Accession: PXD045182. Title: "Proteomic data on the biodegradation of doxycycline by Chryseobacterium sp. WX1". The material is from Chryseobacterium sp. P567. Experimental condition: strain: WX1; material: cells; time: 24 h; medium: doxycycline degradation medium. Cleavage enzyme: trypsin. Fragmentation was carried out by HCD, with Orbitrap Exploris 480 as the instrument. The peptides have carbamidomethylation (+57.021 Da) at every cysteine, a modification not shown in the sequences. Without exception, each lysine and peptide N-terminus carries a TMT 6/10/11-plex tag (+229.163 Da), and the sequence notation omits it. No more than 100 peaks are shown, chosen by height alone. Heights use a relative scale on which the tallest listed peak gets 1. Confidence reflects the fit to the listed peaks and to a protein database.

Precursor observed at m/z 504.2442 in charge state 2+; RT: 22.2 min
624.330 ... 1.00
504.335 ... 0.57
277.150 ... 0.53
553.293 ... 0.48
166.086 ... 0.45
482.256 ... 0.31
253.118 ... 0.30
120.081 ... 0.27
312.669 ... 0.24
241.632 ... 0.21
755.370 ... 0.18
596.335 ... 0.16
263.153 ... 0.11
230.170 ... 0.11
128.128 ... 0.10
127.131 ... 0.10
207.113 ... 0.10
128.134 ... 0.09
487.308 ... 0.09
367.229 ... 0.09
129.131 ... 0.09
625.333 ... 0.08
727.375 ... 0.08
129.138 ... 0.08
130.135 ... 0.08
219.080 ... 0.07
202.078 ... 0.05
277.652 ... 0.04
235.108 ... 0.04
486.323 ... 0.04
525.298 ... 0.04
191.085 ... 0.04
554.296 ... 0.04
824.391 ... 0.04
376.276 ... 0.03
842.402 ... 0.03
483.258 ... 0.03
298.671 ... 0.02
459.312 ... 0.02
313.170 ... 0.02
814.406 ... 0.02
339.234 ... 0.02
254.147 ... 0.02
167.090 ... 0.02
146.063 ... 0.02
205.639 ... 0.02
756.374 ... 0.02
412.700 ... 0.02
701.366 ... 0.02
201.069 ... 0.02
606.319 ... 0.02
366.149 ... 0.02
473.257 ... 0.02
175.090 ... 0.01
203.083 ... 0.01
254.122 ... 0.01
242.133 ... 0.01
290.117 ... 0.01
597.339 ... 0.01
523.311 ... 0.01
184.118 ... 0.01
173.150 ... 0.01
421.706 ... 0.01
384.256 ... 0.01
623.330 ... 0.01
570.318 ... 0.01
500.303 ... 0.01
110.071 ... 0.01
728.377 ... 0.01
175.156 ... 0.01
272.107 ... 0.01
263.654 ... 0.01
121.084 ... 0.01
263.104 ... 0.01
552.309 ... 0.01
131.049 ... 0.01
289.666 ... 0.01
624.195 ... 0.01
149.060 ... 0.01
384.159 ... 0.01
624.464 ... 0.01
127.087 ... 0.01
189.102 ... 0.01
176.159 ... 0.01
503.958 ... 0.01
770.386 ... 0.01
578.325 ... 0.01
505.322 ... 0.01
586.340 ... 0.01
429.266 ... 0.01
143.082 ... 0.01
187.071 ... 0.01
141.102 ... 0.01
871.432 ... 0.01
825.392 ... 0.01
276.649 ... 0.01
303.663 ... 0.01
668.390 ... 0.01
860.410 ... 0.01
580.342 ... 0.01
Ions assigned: 166.09 y1 | 253.12 y2 | 384.16 y3 | 367.23 b1 | 482.26 b2 | 553.29 b3 | 624.33 b4 | 312.67 b4(2+) | 755.37 b5 | 842.40 b6 | 421.71 b6(2+) | 235.11 y2-H2O | 366.15 y3-H2O | 606.32 b4-H2O | 303.66 b4-H2O(2+) | 824.39 b6-H2O | 412.70 b6-H2O(2+) | 339.23 a1 | 525.30 a3 | 596.34 a4 | 727.38 a5 | 814.41 a6 | 143.08 int. AA | 175.09 int. AM-CO | 187.07 int. DA | 191.09 int. MS-CO | 201.07 int. MS-H2O | 203.08 int. AM | 219.08 int. MS | 272.11 int. AMS-H2O | 290.12 int. AMS | 110.07 immonium H | 120.08 immonium F | 230.17 whole tag | 127.13 tag reporter | 128.13 tag reporter | 128.13 tag reporter | 129.13 tag reporter | 129.14 tag reporter | 130.14 tag reporter | 121.08 immonium F 13C | 167.09 y1 13C | 254.12 y2 13C | 313.17 b4(2+) 13C | 483.26 b2 13C | 554.30 b3 13C | 597.34 a4 13C | 625.33 b4 13C | 728.38 a5 13C | 756.37 b5 13C | 825.39 b6-H2O 13C
Candidates, best first:
#1 HDAAMSF, 99%
Chemical formula: C41[13C]4H67N10[15N]O13S; Cleavages seen: 6 of 6; Protein: Aspartate carbamoyltransferase (pyrB, A0AAD0YT14); Location: 214-220; Cleavage: one end was not made by the enzyme; Order taken from the database: none